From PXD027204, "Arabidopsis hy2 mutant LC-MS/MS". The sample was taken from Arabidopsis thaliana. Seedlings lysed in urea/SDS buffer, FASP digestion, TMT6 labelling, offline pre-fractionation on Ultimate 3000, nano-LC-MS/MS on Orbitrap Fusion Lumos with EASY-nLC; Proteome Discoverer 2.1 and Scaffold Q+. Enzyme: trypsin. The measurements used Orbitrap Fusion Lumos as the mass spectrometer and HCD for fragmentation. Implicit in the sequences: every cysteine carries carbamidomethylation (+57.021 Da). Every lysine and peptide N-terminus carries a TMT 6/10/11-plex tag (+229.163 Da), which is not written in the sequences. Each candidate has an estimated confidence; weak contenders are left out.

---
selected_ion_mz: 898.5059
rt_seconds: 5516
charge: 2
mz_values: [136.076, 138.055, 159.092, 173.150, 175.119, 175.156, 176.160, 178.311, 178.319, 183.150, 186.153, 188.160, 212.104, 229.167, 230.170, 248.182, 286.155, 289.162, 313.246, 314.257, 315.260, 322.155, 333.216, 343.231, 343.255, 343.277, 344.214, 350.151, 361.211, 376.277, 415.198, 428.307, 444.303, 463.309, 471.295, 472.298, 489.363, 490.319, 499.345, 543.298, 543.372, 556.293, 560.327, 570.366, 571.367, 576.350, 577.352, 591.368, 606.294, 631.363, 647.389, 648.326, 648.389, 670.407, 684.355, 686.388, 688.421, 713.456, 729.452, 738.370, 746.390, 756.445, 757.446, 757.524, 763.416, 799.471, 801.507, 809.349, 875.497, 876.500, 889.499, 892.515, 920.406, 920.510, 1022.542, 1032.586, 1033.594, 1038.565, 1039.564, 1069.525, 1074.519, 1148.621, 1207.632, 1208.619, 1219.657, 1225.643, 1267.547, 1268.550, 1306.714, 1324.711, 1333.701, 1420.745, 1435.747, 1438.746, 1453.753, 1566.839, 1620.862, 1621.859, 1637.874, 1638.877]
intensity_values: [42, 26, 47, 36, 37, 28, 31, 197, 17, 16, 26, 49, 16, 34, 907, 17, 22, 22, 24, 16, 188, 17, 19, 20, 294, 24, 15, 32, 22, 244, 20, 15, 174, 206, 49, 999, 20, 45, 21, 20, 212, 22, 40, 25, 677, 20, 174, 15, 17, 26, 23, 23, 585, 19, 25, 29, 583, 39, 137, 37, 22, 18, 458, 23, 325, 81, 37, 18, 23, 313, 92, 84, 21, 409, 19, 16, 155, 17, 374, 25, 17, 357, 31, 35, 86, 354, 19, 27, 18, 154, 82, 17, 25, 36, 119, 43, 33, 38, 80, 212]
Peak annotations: 376.277 -> y1; 463.309 -> y2; 577.352 -> y3; 648.389 -> y4; 763.416 -> y5; 876.500 -> y6; 1039.564 -> y7; 1225.643 -> y8; 1324.711 -> y9; 1453.753 -> y10; 343.255 -> b1; 472.298 -> b2; 571.367 -> b3; 757.446 -> b4; 920.510 -> b5; 1033.594 -> b6; 1148.621 -> b7; 1219.657 -> b8; 1333.701 -> b9; 1420.745 -> b10; 560.327 -> y3-17; 631.363 -> y4-17; 746.390 -> y5-17; 1022.542 -> y7-17; 1207.632 -> y8-18; 1208.619 -> y8-17; 1306.714 -> y9-18; 1435.747 -> y10-18; 315.260 -> a1; 444.303 -> a2; 543.372 -> a3; 729.452 -> a4; 892.515 -> a5; 889.499 -> precursor-18^2+; 286.155 -> internal VW; 322.155 -> internal WY-28; 350.151 -> internal WY; 415.198 -> internal EVW; 136.076 -> imm(Y); 159.092 -> imm(W); 230.170 -> tag ion
Likeliest peptide: LEVWYIDANSK (0.99)
Modifications: only the fixed ones; Chemical formula: C78[13C]8H132N16[15N]2O23; Calculated monoisotopic mass: 1794.9922 Da; Intensity explained: 77%; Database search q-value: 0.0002; Order taken from the database: none